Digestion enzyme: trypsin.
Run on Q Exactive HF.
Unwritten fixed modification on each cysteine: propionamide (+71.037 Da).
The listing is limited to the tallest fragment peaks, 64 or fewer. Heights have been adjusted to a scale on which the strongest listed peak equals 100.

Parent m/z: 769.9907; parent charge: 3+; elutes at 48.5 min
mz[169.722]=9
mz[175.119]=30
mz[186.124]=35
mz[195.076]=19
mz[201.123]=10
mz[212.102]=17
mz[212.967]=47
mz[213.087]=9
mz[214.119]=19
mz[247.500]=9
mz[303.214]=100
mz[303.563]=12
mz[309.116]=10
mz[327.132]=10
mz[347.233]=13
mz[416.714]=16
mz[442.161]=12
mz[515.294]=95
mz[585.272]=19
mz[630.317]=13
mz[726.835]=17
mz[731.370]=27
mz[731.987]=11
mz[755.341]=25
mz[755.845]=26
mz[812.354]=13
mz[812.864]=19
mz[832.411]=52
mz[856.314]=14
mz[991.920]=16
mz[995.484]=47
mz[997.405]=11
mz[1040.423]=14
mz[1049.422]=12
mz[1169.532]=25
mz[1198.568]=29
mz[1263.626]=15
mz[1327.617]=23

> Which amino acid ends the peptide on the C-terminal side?
That is arginine (R).

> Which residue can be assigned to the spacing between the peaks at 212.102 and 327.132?
Here the gap is 115.030, a match for aspartate (D) with its residue mass of 115.027.

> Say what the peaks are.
{"y1": 175.119, "b2-17": 195.076, "b2": 212.102, "internal-PD": 213.087, "y2": 303.214, "b3-18": 309.116, "b3": 327.132, "y7(2+)": 416.714, "internal-PDND": 442.161, "y4": 515.294, "y9(2+)": 585.272, "y5": 630.317, "y11(2+)": 726.835, "y6": 731.370, "y12(2+)": 755.341, "y12(2+) iso1": 755.845, "y13(2+)": 812.354, "y7": 832.411, "b8": 856.314, "y8": 995.484, "y17-17(2+)": 1040.423, "y9": 1169.532}

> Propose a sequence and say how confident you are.
NPDNDENGPWCYTTDPDKR
Posterior probability: 99%

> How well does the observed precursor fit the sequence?
With a calculated m/z of 769.9906, the error comes to +0.2 ppm.

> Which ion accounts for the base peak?
The peak at m/z 303.214 is assigned to y2, which represents the last 2 residues (KR), charge 1+.

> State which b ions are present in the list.
b2, b3 and b8.